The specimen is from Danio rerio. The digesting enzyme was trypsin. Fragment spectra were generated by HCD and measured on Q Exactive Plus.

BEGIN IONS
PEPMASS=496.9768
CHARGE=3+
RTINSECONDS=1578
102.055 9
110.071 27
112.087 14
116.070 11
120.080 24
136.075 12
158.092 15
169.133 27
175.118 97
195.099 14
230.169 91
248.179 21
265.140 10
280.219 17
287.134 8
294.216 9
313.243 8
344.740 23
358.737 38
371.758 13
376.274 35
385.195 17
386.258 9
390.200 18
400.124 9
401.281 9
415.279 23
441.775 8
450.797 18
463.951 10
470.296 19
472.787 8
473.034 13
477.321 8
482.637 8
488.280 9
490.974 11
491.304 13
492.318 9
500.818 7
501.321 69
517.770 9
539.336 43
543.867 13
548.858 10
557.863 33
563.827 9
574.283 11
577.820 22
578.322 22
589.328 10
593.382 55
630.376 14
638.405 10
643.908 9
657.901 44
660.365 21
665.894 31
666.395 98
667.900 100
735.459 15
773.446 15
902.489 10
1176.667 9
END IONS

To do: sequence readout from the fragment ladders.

The precursor sits at m/z 496.9768 with charge 3+, so the neutral mass is 1487.909 Da.

y ions read from the C-terminal end; the starting point is water plus a proton (19.018):
y1 175.118: +156.100 = R
y ion 488.280: +313.162 = an open gap
y ion 589.328: +101.048 = T
y ion 660.365: +71.037 = A
y ion 773.446: +113.081 = L/I
y ion 902.489: +129.043 = E
Subtract the last y ion from the whole peptide (MH+): 586.43 = K(+229.16) with the terminal +229.16

The steps fix (+229.16)-K(+229.16)ELAT[gap 313.162]R, where a mass stands for residues that they leave open. L is written for L/I.

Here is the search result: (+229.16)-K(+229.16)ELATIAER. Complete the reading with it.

IAE accounts for the 313.162 gap (calc. 313.164).
Calculated mass 1487.908 Da; observed 1487.909 Da.

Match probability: 99%
Interpreted peaks: 102.055 E immonium, 112.087 R-NH3 immonium, 158.092 y1-NH3, 175.118 y1, 230.169 whole tag, 287.134 y2-NH3, 294.216 b1^2+, 358.737 b2^2+, 415.279 b3^2+, 450.797 b4^2+, 488.280 y4, 490.974 p-H2O^3+, 491.304 p-H2O^3+ iso1, 492.318 b5-H2O^2+, 501.321 b5^2+, 548.858 b6-H2O^2+, 557.863 b6^2+, 589.328 y5, 593.382 b7^2+, 657.901 b8^2+, 660.365 y6, 773.446 y7, 902.489 y8